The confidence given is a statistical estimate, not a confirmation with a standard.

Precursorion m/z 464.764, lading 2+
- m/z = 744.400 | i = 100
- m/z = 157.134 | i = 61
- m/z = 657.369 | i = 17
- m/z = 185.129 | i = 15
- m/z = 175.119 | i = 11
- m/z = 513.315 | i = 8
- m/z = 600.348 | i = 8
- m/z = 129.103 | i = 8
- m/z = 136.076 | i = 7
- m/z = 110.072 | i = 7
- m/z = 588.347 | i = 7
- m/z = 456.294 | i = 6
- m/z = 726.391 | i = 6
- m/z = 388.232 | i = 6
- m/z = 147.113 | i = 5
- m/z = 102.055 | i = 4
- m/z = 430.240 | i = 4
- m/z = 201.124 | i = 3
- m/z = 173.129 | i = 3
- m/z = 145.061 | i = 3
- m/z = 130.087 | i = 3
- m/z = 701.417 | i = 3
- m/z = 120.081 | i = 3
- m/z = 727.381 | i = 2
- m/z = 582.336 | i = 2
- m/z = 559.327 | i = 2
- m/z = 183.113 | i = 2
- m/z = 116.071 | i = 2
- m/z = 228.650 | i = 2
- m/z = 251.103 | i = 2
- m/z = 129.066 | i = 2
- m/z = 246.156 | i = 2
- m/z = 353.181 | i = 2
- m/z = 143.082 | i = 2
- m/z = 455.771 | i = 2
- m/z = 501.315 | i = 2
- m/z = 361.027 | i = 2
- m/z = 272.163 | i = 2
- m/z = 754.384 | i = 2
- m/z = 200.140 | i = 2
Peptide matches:
- AISGSGPLAR | 0.99
PTMs: none | Cleavages seen: 7 of 9 | From protein: Uncharacterized protein (TB927.1.5000, Q4GY80) | Position in protein: 225-234 | Species: Trypanosoma brucei | Measured neutral mass: 927.513 Da | Order not shown by the fragments: A1-I2, P7-L8
Ion assignments: y(8) at 744.400 | a(2) at 157.134 | y(7) at 657.369 | b(2) at 185.129 | y(1) at 175.119 | y(5) at 513.315 | y(6) at 600.348 | y(4) at 456.294 | y(8)-H2O at 726.391 | int(IS) at 201.124 | int(IS-CO) at 173.129 | int(SG) at 145.061 | y(8)-NH3 at 727.381 | y(6)-H2O at 582.336 | int(IS-H2O) at 183.113 | y(2) at 246.156 | b(3) at 272.163

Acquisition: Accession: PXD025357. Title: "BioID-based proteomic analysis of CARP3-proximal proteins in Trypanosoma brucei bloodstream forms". The sample derives from Trypanosoma brucei. The digesting enzyme was trypsin. Instrument used: Q Exactive. Peaks come from MaxQuant's processed lists, in which most multiply charged fragments are given as 1+.